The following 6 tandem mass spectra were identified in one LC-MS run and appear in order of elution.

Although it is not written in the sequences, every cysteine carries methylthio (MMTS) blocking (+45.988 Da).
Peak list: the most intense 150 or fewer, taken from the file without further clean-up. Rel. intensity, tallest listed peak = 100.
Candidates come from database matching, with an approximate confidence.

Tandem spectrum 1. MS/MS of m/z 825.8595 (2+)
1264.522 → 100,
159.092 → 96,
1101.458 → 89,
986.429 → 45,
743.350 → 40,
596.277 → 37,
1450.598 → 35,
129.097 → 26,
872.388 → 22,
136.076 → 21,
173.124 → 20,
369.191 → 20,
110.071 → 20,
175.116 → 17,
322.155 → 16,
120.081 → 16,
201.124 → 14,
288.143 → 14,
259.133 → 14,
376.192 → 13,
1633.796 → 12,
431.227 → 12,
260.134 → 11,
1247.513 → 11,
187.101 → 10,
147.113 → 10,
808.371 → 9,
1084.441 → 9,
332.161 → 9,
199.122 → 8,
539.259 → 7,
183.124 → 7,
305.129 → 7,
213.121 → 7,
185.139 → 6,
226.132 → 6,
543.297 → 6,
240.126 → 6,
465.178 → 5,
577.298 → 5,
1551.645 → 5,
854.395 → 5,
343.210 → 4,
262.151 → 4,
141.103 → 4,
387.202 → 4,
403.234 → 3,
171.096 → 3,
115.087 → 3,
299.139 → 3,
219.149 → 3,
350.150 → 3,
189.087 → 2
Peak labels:
120.081,imm. F
136.076,imm. Y
159.092,imm. W
175.116,y1
201.124,b2
322.155,int WY-CO
350.150,int WY
369.191,b3-H2O
376.192,y3
387.202,b3
465.178,int WYD
539.259,y4
596.277,y5
743.350,y6
872.388,y7
986.429,y8
1101.458,y9
1264.522,y10
1450.598,y11
1551.645,y12
Proposed peptides: {"VTWYDNEFGYSNR": "99%"}
Chemical formula: C75H99N19O24
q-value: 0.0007

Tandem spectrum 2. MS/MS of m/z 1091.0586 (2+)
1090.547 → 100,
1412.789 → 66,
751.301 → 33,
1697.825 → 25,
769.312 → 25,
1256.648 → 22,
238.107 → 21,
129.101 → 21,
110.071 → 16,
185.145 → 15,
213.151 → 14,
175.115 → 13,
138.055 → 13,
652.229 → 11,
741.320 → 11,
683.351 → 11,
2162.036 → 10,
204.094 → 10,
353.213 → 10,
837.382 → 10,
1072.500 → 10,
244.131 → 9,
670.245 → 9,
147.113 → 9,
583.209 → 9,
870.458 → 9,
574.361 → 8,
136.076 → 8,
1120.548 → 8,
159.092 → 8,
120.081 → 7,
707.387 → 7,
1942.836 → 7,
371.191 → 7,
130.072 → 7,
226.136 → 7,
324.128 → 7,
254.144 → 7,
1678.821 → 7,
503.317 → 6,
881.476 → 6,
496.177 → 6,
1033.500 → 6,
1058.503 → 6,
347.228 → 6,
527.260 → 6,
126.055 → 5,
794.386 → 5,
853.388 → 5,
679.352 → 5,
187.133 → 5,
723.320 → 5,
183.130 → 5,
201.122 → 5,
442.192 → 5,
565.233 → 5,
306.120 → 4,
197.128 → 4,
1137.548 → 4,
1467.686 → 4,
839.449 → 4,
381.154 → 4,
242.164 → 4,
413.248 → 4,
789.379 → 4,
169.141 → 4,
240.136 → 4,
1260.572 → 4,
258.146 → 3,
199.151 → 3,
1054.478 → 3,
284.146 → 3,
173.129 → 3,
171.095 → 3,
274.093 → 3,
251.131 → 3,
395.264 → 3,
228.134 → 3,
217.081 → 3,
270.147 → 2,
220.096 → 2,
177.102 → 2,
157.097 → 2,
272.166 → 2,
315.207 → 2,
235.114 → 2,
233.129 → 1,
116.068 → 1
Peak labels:
110.071,imm. H
129.101,y1-H2O
147.113,y1
159.092,imm. W
228.134,int VAG
244.131,int SGV
306.120,b3-H2O
324.128,b3
347.228,y3
371.191,int SSVP
381.154,b4
496.177,b5
503.317,y5
527.260,int PVWSG
574.361,y6
583.209,b6
652.229,b7-H2O
670.245,b7
741.320,a8
751.301,b8-H2O
769.312,b8
1412.789,y14
Proposed peptides: {"GEHGDSSVPVWSGVNVAGVSLK": "90%"}
Chemical formula: C95H149N27O32
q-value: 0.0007

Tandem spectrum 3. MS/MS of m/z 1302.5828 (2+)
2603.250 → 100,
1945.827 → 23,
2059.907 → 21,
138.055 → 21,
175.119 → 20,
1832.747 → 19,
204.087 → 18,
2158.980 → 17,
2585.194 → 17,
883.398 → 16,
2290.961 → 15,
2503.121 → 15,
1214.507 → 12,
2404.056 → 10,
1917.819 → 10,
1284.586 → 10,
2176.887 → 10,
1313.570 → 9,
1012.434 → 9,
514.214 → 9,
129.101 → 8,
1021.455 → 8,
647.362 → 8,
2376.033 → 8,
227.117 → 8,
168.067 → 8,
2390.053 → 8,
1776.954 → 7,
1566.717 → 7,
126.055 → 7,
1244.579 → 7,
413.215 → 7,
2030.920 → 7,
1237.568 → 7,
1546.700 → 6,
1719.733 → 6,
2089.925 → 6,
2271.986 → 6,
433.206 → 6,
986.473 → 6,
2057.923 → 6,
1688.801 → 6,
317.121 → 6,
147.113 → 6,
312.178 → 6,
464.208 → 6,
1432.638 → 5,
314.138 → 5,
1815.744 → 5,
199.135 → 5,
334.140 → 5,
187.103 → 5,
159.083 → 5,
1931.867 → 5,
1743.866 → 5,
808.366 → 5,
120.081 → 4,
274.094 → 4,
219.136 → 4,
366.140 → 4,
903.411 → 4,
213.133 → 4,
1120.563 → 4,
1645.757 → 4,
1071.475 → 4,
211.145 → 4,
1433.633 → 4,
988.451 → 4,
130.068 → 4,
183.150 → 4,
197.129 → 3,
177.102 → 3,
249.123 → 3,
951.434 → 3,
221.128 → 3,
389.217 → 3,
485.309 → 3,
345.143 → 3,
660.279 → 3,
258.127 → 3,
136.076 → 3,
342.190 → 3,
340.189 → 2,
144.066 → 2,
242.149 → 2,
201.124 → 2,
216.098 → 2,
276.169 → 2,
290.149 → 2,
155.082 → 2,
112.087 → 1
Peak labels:
112.087,imm. R-NH3
120.081,imm. F
136.076,imm. Y
175.119,y1
221.128,a2
249.123,b2
290.149,y2
883.398,y7
903.411,b8
1012.434,y8
1214.507,y10
1313.570,y11
1566.717,y14-CH4SO
2503.121,y22
Proposed peptides: {"TFADEPLEAGM(+15.99)IVSDEPGFYEDR": "90%"}
Chemical formula: C114H166N26O42S
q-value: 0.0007

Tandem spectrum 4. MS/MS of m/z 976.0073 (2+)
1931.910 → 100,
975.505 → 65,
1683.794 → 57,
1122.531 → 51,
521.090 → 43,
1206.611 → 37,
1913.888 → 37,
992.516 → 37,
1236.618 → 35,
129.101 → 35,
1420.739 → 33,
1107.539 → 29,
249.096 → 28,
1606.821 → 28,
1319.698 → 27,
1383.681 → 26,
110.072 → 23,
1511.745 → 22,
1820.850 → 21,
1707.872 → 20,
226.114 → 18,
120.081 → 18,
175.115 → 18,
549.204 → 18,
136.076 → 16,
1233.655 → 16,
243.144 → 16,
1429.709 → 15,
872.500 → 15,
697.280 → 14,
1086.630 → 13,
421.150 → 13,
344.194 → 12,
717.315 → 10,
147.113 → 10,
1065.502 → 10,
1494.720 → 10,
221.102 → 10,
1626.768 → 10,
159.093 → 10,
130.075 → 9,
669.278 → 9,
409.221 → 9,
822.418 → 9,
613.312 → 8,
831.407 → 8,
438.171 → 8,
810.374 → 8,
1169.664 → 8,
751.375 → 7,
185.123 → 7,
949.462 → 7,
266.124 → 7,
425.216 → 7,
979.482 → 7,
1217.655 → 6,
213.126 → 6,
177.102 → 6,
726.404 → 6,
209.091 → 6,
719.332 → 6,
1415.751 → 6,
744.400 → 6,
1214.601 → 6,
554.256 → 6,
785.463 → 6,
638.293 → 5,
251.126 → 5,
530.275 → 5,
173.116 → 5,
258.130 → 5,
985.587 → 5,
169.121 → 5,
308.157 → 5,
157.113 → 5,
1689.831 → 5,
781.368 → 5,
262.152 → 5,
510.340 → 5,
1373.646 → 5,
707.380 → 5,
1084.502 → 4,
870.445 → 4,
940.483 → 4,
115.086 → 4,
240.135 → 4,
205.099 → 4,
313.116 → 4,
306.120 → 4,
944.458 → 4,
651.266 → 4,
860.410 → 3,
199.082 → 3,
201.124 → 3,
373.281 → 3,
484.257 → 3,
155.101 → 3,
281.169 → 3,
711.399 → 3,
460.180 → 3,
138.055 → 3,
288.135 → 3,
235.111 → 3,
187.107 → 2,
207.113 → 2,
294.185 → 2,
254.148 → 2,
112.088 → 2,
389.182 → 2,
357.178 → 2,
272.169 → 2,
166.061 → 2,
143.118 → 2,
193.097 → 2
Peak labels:
112.088,imm. R-NH3
120.081,imm. F
159.093,imm. W
226.114,b2-NH3
243.144,b2
262.152,y2
344.194,b3
357.178,int DGLA
389.182,int TWT
409.221,y3
530.275,b4
613.312,b5-H2O
638.293,y5
726.404,b6-H2O
744.400,b6
751.375,y6
822.418,y7
940.483,b8-H2O
975.505,p²⁺
992.516,y9
1107.539,y10
1206.611,y11
1319.698,y12
1420.739,y13
1606.821,y14
1689.831,y15-H2O
1707.872,y15
Proposed peptides: {"NKTWTIVDGLAINDFSR at M+1": "99%"}
Chemical formula: C87H136N24O27
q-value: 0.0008

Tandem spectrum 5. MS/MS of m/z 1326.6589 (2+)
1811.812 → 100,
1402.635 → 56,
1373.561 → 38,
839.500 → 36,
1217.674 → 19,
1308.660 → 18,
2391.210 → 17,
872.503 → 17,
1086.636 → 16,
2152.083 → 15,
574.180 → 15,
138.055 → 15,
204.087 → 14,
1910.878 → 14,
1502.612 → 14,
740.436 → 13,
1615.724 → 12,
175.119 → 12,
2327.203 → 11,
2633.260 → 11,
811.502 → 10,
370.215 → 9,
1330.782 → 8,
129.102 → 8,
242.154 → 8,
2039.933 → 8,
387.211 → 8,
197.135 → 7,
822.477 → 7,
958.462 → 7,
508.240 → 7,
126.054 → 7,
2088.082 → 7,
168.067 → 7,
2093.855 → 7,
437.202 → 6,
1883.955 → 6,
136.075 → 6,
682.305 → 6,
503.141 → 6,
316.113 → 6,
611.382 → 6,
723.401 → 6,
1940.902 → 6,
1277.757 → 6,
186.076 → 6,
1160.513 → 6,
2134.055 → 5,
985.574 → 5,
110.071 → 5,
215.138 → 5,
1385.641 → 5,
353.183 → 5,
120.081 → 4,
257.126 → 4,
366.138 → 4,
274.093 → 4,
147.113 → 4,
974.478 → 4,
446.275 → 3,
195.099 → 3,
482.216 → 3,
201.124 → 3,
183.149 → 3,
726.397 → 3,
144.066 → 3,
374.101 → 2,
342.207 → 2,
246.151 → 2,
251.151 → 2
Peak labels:
136.075,imm. Y
175.119,y1
611.382,b5
723.401,b6-NH3
740.436,b6
811.502,a7
822.477,b7-NH3
839.500,b7
1277.757,b11
1373.561,y11
1502.612,y12
1811.812,y15
1910.878,y16
2039.933,y17
Proposed peptides: {"KLQQLEVPVLEPQACSQYYPDR at M+2": "90%"}
Chemical formula: C117H184N30O36S2
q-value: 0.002

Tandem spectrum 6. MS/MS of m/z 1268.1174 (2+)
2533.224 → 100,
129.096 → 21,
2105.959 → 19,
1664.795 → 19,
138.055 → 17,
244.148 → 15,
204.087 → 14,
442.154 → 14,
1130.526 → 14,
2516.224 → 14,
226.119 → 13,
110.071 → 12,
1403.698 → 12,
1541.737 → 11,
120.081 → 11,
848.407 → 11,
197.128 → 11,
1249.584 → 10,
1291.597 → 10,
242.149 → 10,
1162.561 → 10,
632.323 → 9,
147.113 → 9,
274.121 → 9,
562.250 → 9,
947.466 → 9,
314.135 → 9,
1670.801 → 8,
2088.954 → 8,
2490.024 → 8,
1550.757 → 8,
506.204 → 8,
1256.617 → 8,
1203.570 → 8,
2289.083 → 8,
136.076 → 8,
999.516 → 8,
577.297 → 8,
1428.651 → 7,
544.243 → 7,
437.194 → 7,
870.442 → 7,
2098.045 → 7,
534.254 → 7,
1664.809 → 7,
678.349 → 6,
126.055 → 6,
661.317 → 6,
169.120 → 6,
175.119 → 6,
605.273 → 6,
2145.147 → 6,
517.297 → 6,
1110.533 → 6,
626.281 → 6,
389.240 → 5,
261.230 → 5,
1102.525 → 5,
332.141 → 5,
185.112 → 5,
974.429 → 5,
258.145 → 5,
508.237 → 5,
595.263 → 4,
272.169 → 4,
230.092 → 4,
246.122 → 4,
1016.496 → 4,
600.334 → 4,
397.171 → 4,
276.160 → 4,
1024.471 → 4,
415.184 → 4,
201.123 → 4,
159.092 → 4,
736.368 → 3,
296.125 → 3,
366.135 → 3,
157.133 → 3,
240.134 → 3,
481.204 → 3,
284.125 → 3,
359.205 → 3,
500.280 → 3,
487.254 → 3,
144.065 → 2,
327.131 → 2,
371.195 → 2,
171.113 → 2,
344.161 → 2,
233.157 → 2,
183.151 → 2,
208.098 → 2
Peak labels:
110.071,imm. H
136.076,imm. Y
147.113,y1
159.092,imm. W
246.122,a2
258.145,y2-H2O
274.121,b2
276.160,y2
371.195,int LQE
389.240,y3
500.280,y4-NH3
506.204,b4-H2O
517.297,y4
605.273,b5-H2O
632.323,y5
736.368,b6
848.407,y7
947.466,y8
1102.525,a9
1130.526,b9
1162.561,y10
1291.597,y11
1541.737,y13
1670.801,y14
2098.045,y18
Proposed peptides: {"SWYSVLQEHIESQVTDDQLEK at M+1": "99%"}
Chemical formula: C111H168N28O40
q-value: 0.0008

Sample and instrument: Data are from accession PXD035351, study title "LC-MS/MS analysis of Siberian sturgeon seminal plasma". Species of origin: Acipenser baerii. Seminal plasma by double centrifugation, 3 kDa concentration; TCEP reduction, MMTS alkylation, trypsin digestion, HLB desalting; Evosep One with C18 column, Orbitrap Exploris 480 DDA HCD, four MS1 ranges (350-600, 600-800, 800-1400, 350-1400 m/z). Sample details: material: seminal plasma; treatment: LH-RH injection. The digesting enzyme was trypsin. Source instrument: Orbitrap Exploris 480.